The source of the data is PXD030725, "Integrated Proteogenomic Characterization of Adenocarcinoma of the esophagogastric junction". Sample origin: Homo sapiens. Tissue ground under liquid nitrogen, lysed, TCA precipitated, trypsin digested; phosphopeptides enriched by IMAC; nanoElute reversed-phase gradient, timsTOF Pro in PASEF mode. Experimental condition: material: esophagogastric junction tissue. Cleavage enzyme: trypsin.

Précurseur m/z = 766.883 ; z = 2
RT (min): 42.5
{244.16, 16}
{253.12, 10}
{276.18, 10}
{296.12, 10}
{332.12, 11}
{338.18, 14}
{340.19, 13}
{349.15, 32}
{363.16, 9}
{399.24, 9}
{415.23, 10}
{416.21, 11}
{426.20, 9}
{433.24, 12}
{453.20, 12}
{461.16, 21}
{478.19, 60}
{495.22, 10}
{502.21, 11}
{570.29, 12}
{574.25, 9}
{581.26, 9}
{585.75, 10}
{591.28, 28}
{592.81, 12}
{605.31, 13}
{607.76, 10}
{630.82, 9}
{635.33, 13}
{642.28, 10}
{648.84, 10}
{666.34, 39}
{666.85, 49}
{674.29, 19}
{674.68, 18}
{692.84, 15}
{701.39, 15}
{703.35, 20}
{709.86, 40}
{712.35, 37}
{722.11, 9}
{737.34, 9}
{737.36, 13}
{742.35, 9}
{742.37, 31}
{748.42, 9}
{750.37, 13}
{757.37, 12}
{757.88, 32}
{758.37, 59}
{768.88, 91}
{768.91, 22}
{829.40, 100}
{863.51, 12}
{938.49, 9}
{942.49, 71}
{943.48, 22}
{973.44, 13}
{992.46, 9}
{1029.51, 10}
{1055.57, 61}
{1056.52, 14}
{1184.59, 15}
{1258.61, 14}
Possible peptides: {"NSFELLSHTVEEK": "confident, 99%"}
Backbone bonds with an ion: 9 of 12 | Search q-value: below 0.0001 | Residues the ladder does not order: V10-K13
Identified fragments:
{244.16, 16} [unassigned]
{253.12, 10} [unassigned]
{276.18, 10} [unassigned]
{296.12, 10} [unassigned]
{332.12, 11} [b3-17]
{338.18, 14} [internal LSH]
{340.19, 13} [unassigned]
{349.15, 32} [b3]
{363.16, 9} [unassigned]
{399.24, 9} [unassigned]
{415.23, 10} [unassigned]
{416.21, 11} [unassigned]
{426.20, 9} [unassigned]
{433.24, 12} [unassigned]
{453.20, 12} [unassigned]
{461.16, 21} [b4-17]
{478.19, 60} [b4]
{495.22, 10} [unassigned]
{502.21, 11} [unassigned]
{570.29, 12} [unassigned]
{574.25, 9} [b5-17]
{581.26, 9} [unassigned]
{585.75, 10} [unassigned]
{591.28, 28} [b5]
{592.81, 12} [y10^2+]
{605.31, 13} [y5]
{607.76, 10} [unassigned]
{630.82, 9} [unassigned]
{635.33, 13} [unassigned]
{642.28, 10} [unassigned]
{648.84, 10} [unassigned]
{666.34, 39} [y11^2+]
{666.85, 49} [y11^2+ iso1]
{674.29, 19} [unassigned]
{674.68, 18} [unassigned]
{692.84, 15} [unassigned]
{701.39, 15} [unassigned]
{703.35, 20} [unassigned]
{709.86, 40} [y12^2+]
{712.35, 37} [unassigned]
{722.11, 9} [unassigned]
{737.34, 9} [unassigned]
{737.36, 13} [unassigned]
{742.35, 9} [unassigned]
{742.37, 31} [y6]
{748.42, 9} [unassigned]
{750.37, 13} [unassigned]
{757.37, 12} [unassigned]
{757.88, 32} [p-18^2+]
{758.37, 59} [p-17^2+]
{768.88, 91} [unassigned]
{768.91, 22} [unassigned]
{829.40, 100} [y7]
{863.51, 12} [unassigned]
{938.49, 9} [unassigned]
{942.49, 71} [y8]
{943.48, 22} [unassigned]
{973.44, 13} [unassigned]
{992.46, 9} [unassigned]
{1029.51, 10} [b9]
{1055.57, 61} [y9]
{1056.52, 14} [unassigned]
{1184.59, 15} [y10]
{1258.61, 14} [unassigned]